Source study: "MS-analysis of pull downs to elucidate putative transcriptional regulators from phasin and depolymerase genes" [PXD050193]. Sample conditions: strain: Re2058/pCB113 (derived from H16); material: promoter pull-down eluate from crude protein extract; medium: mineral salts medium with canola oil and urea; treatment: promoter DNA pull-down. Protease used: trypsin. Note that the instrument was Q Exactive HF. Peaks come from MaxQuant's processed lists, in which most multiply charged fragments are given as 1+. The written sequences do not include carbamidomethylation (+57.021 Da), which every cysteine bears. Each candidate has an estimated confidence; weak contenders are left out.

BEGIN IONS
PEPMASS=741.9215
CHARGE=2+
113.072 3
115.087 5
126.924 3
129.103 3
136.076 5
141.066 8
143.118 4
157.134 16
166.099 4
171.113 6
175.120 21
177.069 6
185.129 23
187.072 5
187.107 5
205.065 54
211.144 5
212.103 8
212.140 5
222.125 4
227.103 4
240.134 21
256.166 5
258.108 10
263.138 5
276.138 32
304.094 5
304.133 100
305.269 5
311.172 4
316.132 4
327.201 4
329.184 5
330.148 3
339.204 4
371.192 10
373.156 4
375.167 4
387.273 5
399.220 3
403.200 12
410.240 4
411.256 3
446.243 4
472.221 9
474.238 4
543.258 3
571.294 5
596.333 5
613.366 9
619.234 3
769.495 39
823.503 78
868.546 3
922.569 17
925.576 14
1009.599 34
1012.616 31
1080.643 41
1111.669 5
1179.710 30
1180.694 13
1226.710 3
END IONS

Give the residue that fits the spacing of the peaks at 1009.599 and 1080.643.
Gap of 71.044 observed, consistent with residue mass 71.037 for alanine (A).

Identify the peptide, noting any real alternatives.
M(+15.99)GVVASVPIPEVIR
Probability correct: 99%
Alternative assignments: none close

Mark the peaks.
175.120: y1 +R, 387.273: y3 +VI, 613.366: y5 +PE, 823.503: y7 +PI, 922.569: y8 +V, 1009.599: y9 +S, 1080.643: y10 +A, 1179.710: y11 +V, 205.065: b2 +M(+15.99)G, 304.133: b3 +V, 403.200: b4 +V, 474.238: b5 +A, 141.066: b2-CH4SO, 240.134: b3-CH4SO, 339.204: b4-CH4SO, 410.240: b5-CH4SO, 543.258: b6-H2O, 177.069: a2, 276.138: a3, 446.243: a5, 143.118: internal VA-CO, 171.113: internal VA, 187.107: internal SV, 211.144: internal PI, 227.103: internal PE, 256.166: internal GVV, 327.201: internal GVVA

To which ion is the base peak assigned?
Assignment for m/z 304.133: b3, i.e. the first 3 residues (MGV), charge 1+.

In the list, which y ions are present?
y1, y3, y5, y7, y8, y9, y10 and y11.

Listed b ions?
b2, b3, b4 and b5.